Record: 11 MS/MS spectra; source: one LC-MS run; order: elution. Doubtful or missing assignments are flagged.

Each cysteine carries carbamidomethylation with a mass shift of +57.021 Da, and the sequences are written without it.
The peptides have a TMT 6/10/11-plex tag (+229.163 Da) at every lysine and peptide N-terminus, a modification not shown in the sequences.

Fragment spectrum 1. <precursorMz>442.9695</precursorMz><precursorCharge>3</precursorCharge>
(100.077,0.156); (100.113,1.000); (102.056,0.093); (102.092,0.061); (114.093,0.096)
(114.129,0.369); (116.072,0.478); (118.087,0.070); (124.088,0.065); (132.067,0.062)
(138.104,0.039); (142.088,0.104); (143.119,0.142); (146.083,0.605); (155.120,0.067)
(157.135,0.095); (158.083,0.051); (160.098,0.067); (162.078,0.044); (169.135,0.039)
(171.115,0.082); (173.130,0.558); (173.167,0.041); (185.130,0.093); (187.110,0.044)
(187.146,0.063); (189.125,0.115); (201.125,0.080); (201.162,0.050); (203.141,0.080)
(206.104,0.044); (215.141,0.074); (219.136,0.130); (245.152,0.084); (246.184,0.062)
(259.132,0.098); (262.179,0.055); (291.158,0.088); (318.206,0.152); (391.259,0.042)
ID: unknown

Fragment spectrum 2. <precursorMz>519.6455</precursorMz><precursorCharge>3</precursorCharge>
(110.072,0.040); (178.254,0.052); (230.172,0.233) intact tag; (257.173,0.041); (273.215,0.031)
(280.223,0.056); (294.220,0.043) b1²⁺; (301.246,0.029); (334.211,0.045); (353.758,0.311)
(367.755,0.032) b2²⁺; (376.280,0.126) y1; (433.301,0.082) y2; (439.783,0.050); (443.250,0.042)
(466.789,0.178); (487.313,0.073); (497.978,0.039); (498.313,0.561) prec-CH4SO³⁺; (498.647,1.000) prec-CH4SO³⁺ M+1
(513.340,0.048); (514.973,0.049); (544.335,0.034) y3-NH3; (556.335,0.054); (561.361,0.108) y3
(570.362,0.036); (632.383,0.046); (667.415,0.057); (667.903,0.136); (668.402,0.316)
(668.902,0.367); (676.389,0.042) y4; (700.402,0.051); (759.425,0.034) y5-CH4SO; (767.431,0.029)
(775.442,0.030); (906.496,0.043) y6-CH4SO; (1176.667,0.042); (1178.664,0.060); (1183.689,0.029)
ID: KFM(ox)DQGK, probability 0.90
Modified residues: oxidation on M3
Precursor error: +9.4 ppm
Intensity explained: 50%
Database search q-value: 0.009
From protein: Type I phosphodiesterase/nucleotide pyrophosphatase (Dhaf_0617, B8FV37)

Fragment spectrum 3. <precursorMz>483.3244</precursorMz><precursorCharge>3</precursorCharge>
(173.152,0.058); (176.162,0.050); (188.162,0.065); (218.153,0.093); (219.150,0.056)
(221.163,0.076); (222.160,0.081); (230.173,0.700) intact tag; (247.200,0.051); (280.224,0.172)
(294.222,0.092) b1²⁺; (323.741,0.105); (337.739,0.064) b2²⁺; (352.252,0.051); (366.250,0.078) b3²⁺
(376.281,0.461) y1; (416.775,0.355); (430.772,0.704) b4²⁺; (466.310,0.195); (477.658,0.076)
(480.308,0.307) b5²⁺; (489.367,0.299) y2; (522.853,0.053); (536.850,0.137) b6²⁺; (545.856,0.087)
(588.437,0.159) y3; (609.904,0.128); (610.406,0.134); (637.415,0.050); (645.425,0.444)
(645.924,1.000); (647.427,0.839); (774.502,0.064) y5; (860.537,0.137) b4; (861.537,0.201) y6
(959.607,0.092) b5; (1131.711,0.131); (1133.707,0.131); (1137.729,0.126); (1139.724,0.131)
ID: KSGEVIK, probability 0.90
Modified residues: only the fixed ones
Precursor error: +9.3 ppm
Intensity explained: 42%
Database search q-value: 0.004
From protein: Translation initiation factor IF-2 (infB, Q24UI6)

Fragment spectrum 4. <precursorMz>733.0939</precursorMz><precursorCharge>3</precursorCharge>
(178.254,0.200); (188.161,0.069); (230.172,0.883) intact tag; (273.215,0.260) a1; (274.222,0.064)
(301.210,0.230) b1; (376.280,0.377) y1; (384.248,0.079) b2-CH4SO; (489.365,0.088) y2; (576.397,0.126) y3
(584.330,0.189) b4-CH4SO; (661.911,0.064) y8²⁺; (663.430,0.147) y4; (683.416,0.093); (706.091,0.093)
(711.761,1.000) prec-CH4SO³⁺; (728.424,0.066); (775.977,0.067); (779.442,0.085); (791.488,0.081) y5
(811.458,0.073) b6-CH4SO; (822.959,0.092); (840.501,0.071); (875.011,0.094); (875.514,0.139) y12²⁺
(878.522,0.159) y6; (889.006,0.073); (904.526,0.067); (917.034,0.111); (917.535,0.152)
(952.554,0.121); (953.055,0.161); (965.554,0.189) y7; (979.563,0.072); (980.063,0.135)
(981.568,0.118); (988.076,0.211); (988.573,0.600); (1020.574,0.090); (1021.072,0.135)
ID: AM(ox)AELNKSSQSSIK, probability 0.99
Modified residues: oxidation on M2
Precursor error: +9.4 ppm
Intensity explained: 57%
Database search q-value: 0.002
From protein: Phage shock protein A, PspA (Dhaf_3075, B8G037)

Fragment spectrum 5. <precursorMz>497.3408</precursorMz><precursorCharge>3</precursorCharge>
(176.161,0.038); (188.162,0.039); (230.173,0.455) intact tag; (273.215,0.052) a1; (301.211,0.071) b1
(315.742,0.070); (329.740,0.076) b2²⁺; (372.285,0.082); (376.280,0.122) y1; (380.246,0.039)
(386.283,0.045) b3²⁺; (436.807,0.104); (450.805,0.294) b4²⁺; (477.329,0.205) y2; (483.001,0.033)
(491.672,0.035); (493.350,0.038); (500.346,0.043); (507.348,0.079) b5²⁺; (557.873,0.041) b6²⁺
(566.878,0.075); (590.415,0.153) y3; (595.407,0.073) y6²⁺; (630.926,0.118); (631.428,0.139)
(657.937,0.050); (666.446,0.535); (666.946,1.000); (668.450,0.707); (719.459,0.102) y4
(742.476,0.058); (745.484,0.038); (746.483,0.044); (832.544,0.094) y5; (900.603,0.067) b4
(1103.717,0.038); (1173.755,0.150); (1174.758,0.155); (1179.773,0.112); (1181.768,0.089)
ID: AKLEITK, probability 0.95
Modified residues: only the fixed ones
Precursor error: +10.6 ppm
Intensity explained: 34%
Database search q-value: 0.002
From protein: DUF3893 domain-containing protein (Dhaf_0647, B8FVS6)

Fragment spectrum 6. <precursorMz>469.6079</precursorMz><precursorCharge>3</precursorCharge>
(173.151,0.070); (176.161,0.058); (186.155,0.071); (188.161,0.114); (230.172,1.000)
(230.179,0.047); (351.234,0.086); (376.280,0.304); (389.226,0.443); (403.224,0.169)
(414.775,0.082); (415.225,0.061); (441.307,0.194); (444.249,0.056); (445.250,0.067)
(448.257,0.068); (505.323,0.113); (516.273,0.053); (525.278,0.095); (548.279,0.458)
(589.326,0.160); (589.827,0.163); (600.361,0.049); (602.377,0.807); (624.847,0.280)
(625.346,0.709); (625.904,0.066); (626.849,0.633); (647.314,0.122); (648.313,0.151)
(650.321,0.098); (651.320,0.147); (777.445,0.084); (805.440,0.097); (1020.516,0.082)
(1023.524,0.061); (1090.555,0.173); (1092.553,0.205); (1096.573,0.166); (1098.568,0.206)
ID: no confident match

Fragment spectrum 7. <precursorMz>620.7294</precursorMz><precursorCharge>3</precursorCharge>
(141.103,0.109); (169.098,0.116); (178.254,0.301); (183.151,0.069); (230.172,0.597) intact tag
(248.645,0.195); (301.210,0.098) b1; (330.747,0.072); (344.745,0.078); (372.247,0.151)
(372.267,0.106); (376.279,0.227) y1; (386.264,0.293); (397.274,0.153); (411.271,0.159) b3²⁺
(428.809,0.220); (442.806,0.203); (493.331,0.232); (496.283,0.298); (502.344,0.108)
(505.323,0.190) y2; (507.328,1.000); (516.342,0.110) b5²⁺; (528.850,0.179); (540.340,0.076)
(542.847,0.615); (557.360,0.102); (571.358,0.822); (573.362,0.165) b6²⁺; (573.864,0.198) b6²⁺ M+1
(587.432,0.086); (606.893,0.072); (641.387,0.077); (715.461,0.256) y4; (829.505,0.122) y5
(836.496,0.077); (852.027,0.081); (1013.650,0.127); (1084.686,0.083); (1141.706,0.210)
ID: AKYPLNPIEK, probability 0.85
Modified residues: only the fixed ones
Precursor error: +9.4 ppm
Intensity explained: 25%
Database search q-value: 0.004
From protein: Transcriptional regulator, LysR family (Dhaf_1826, B8FQH9)

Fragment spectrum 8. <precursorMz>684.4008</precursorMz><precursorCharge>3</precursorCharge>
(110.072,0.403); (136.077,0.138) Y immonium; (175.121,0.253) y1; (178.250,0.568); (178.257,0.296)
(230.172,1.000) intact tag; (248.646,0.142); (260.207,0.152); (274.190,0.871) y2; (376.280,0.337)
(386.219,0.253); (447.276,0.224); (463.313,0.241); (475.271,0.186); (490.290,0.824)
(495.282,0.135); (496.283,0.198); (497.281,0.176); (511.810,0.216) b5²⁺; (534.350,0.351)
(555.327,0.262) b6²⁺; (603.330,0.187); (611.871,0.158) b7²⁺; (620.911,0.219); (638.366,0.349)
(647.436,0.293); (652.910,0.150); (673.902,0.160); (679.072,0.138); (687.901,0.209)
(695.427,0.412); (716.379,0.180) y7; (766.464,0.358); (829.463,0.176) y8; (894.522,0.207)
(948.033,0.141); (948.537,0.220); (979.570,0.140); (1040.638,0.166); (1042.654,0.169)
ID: KGTYNSIIQAAGDVR, probability 0.85
Modified residues: only the fixed ones
Precursor error: +11.1 ppm
Intensity explained: 29%
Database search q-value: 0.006
From protein: Flagellar Assembly Protein A N-terminal region domain-containing protein (Dhaf_4099, B8FTL6)

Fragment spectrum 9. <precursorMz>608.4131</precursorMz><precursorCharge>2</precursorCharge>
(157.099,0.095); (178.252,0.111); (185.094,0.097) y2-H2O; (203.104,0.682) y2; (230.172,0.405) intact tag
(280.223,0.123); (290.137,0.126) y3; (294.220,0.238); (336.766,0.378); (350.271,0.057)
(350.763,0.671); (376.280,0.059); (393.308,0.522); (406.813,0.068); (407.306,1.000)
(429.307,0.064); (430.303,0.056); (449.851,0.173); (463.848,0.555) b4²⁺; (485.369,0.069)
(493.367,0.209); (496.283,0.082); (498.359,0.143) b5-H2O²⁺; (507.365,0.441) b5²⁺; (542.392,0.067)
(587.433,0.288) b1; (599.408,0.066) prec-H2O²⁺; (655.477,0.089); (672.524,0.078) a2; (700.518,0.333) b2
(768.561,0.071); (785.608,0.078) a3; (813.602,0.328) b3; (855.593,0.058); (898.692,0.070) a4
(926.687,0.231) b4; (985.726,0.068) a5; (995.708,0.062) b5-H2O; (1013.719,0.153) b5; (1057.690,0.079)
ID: KLILSPS, probability 0.80

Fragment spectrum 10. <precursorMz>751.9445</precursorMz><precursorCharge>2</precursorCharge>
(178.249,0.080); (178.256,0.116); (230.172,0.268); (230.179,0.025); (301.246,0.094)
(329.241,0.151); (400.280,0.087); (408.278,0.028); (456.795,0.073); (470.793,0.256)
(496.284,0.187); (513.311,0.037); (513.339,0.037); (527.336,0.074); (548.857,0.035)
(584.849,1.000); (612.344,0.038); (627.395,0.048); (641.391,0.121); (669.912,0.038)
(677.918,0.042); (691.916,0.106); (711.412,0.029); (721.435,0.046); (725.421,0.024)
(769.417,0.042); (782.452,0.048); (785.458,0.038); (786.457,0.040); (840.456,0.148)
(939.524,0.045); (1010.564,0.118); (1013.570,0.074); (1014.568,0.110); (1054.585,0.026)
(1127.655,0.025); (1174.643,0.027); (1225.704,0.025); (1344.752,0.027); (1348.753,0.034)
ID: unidentified

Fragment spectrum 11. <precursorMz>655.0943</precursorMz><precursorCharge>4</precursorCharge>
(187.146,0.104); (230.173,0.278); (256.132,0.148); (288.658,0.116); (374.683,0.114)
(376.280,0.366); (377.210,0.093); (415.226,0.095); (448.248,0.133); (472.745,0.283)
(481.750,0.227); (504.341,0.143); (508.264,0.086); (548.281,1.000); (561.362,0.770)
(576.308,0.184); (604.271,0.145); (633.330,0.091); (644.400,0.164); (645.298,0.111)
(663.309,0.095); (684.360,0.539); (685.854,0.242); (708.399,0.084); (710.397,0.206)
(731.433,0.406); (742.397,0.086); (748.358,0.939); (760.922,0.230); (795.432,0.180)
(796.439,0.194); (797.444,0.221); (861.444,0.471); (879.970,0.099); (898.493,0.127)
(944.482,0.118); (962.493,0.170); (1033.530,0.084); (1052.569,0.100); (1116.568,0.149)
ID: unassigned

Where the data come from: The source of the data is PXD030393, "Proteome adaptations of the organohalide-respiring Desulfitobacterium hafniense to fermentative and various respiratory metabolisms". Material from Desulfitobacterium hafniense DCB-2 was analysed. Conditions of this sample: strain: DCB-2; material: cells; extract: OFF-Gel peptide fraction; fraction: 11. The digestion used trypsin. The spectra come from Orbitrap Fusion Lumos, and fragmentation was by HCD.